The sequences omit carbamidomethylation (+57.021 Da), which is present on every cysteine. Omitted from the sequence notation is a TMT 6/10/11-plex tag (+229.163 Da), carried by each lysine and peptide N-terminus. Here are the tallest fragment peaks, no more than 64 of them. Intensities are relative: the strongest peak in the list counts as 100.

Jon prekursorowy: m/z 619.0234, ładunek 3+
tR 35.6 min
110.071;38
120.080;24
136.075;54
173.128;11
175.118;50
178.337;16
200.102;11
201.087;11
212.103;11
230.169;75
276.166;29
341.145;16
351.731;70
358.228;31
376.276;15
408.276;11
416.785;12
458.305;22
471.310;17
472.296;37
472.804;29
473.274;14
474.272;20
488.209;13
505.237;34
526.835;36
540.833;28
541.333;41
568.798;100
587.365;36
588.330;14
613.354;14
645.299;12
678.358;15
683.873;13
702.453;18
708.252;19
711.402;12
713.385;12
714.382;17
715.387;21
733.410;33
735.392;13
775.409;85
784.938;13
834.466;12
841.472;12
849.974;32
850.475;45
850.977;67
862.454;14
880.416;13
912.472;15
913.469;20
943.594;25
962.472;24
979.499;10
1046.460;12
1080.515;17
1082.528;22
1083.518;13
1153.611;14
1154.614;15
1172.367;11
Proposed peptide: KDLQHPNEFIR - very strong, 99%
Modified residues: only the fixed ones; Molecular formula: C78[13C]8H137N21[15N]2O22; Explained intensity: 40%; Backbone bonds with an ion: 6 of 10; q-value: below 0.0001; Protein match: Coatomer subunit beta (COPB1, P53618); Position in protein: 107-117; Species: Homo sapiens; Order not shown by the fragments: K1-D2, N7-I10
Peak annotations: 175.118: y1, 678.358: y5, 775.409: y6, 912.472: y7, 1153.611: y9, 702.453: b2, 351.731: b2²⁺, 408.276: b3²⁺, 943.594: b4, 472.296: b4²⁺, 540.833: b5²⁺, 568.798: y9-NH3²⁺, 613.354: parent-NH3³⁺, 341.145: internal PNE, 110.071: immonium H, 120.080: immonium F, 230.169: tag ion, 1154.614: y9 isotope

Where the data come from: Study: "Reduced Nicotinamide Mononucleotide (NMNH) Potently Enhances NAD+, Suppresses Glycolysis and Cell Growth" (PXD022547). Organism: Homo sapiens. Sample conditions: material: cultured cells. Cleaved with trypsin. Spectra were acquired by HCD fragmentation; the instrument was Orbitrap Fusion Lumos.